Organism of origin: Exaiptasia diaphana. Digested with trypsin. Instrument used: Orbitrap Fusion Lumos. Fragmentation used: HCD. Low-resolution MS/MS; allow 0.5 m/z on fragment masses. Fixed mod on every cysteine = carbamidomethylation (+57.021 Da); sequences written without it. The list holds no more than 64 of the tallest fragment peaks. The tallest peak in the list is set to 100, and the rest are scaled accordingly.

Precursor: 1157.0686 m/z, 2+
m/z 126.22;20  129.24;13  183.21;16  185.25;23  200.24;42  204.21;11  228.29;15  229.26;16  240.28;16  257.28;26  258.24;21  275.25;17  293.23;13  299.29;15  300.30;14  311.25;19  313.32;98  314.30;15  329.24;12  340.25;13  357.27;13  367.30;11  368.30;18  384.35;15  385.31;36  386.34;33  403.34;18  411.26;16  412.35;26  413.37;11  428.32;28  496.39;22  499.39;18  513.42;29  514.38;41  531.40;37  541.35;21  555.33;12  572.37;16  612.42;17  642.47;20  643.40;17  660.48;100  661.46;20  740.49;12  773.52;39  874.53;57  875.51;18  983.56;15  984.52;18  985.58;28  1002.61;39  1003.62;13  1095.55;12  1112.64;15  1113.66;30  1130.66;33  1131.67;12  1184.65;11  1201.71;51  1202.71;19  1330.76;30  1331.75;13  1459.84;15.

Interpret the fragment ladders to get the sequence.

A neutral mass of 2312.123 Da follows from the precursor at m/z 1157.0686 with charge 2+.

Stepping through the y ions from the C-terminus, beginning from water plus a proton (19.018):
y2 275.25: +256.23 = a mass that would fit K/Q + K/Q
y3 403.34: +128.09 = K/Q
y4 531.40: +128.06 = K/Q
y5 660.48: +129.08 = E
y6 773.52: +113.04 = L/I
y7 874.53: +101.01 = T
y8 1002.61: +128.08 = K/Q
y9 1130.66: +128.05 = K/Q
y10 1201.71: +71.05 = A
y11 1330.76: +129.05 = E
y12 1459.84: +129.08 = E
Gap between the last y ion and the whole peptide (MH+): 853.29 = a stretch that the mass alone does not identify

We read the b series from the N-terminus, starting from a proton (1.007):
b2 185.25: +184.24 = a mass that would fit A + L/I, or P + S
b3 313.32: +128.07 = K/Q
b4 412.35: +99.03 = V
b5 541.35: +129.00 = E
b6 612.42: +71.07 = A
b7 740.49: +128.07 = K/Q
b9 983.56: +243.07 = a mass that would fit D + K/Q, or E + N, or G + W, or R + S
b10 1112.64: +129.08 = E

Given the precursor mass, the b ion at 740.49 and the y ion at 1459.84 break bonds that are 113.81 apart: N

Together the steps give <gap 184.24>(K/Q)VEA(K/Q)NEEA(K/Q)(K/Q)TLE(K/Q)(K/Q)<gap 256.23>, with each open stretch written as its mass. L = Leu or Ile.

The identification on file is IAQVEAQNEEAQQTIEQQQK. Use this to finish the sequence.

IA accounts for the 184.24 gap (calc. 184.121).
QK accounts for the 256.23 gap (calc. 256.154).
The whole peptide comes to 2312.124 Da, against 2312.123 measured.

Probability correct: 99%
Interpreted peaks:
m/z 275.25: y2
m/z 403.34: y3
m/z 531.40: y4
m/z 660.48: y5
m/z 773.52: y6
m/z 874.53: y7
m/z 1002.61: y8
m/z 1130.66: y9
m/z 1201.71: y10
m/z 1330.76: y11
m/z 1459.84: y12
m/z 185.25: b2
m/z 313.32: b3
m/z 412.35: b4
m/z 541.35: b5
m/z 612.42: b6
m/z 740.49: b7
m/z 983.56: b9
m/z 1112.64: b10
m/z 129.24: y1-H2O
m/z 257.28: y2-H2O
m/z 385.31: y3-H2O
m/z 514.38: y4-NH3
m/z 642.47: y5-H2O
m/z 984.52: y8-H2O
m/z 985.58: y8-NH3
m/z 1113.66: y9-NH3
m/z 1184.65: y10-NH3
m/z 1095.55: b10-NH3
m/z 384.35: a4
m/z 513.42: a5 or y4-H2O
m/z 661.46: y5 isotope
m/z 875.51: y7 isotope
m/z 1003.62: y8 isotope
m/z 1131.67: y9 isotope
m/z 1202.71: y10 isotope
m/z 1331.75: y11 isotope